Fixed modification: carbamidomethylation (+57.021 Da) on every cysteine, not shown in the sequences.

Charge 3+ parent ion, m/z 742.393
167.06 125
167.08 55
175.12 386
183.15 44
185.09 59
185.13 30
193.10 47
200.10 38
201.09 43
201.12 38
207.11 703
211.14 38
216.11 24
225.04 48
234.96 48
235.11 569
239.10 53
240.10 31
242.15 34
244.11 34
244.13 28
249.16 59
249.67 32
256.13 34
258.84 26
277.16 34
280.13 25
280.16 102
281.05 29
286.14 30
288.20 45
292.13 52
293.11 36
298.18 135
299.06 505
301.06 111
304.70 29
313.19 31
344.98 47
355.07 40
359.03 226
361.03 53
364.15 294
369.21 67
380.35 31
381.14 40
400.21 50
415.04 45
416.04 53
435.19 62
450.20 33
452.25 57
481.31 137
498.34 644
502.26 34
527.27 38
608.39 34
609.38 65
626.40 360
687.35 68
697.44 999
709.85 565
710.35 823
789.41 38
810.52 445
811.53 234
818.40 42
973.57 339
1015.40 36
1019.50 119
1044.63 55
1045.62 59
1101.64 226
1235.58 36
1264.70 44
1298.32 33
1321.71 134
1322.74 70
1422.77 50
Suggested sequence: AYEAPSLATGYGAYLAQPLLR
Conf.: 0.99
Elemental formula: C103H157N25O30
Backbone bonds with an ion: 15 of 20
Protein match: Proteasome subunit beta type-4 (PSMB4, P28070)
Location: 176-196
Neutral mass: 2224.157 Da
Interpreted peaks: int PS-H2O at 167.08; y1 at 175.12; int PL-CO at 183.15; int PS at 185.09; int LA at 185.13; int AQ at 200.10; int EA at 201.09; int SL at 201.12; a2 at 207.11; int PL at 211.14; b2 at 235.11; int YL-CO at 249.16; y4²⁺ at 249.67; int YL at 277.16; y2 at 288.20; int YGA at 292.13; int YE at 293.11; int PSL at 298.18; int LAQ at 313.19; b3 at 364.15; int APSL at 369.21; b4 at 435.19; y4-NH3 at 481.31; y4 at 498.34; y5-NH3 at 609.38; y5 at 626.40; y6 at 697.44; y7 at 810.52; y8 at 973.57; y9 at 1044.63; y10 at 1101.64; y11 at 1264.70; y12 at 1321.71; y13 at 1422.77

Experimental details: This sample is of Homo sapiens origin. Recorded for this sample: material: lung tissue; clinical group: lung squamous cell carcinoma tumor; method: label-free LC-MS/MS, Q Exactive, basic reversed-phase fractionation; fraction: bRPLC fraction 12. Note that fragmentation was by HCD.